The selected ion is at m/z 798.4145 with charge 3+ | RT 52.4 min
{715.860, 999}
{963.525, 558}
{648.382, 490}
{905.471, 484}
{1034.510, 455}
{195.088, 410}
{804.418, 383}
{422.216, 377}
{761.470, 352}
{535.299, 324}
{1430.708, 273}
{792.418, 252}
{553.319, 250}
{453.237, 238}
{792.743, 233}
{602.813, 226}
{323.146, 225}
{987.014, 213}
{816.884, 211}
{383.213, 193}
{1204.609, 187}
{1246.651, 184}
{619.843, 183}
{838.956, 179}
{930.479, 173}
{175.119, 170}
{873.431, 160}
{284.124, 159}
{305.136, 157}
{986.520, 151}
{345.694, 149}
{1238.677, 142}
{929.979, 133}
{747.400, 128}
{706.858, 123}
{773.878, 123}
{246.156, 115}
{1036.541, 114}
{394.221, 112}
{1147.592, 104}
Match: HGQVLLISDPEGLETGGHGIHAR [99%]
Calculated mass: 2392.2248 Da
Error: -1.3 ppm
Matched intensity: 93%
Precursor neutral mass: 2392.222 Da
Order not shown by the fragments: H1-G2, S8-D9, P10-E11, G19-I20
Assigned peaks:
175.119  y1
195.088  b2
246.156  y2
284.124  int(PEG)
305.136  b3-H2O
323.146  b3
345.694  y6++
383.213  y3
394.221  a4
422.216  b4
453.237  y9++
535.299  b5
553.319  y5
602.813  y12++
648.382  b6
706.858  y14-H2O++
715.860  y14++
747.400  y7
761.470  b7
792.418  parent-H2O+++
792.743  parent-NH3+++
804.418  y8
816.884  y16++
873.431  y17++
905.471  y9
929.979  y18++
930.479  y18++ isotope
963.525  b9
986.520  y19++
987.014  y19++ isotope
1034.510  y10
1147.592  y11
1204.609  y12
1246.651  b12
1430.708  y14

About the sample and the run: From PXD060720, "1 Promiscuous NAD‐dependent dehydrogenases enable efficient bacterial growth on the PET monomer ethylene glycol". The sample was sourced from Paracoccus denitrificans SD1. The sample: material: cells. enzyme=trypsin. Run on Orbitrap Exploris 480, fragmented with HCD.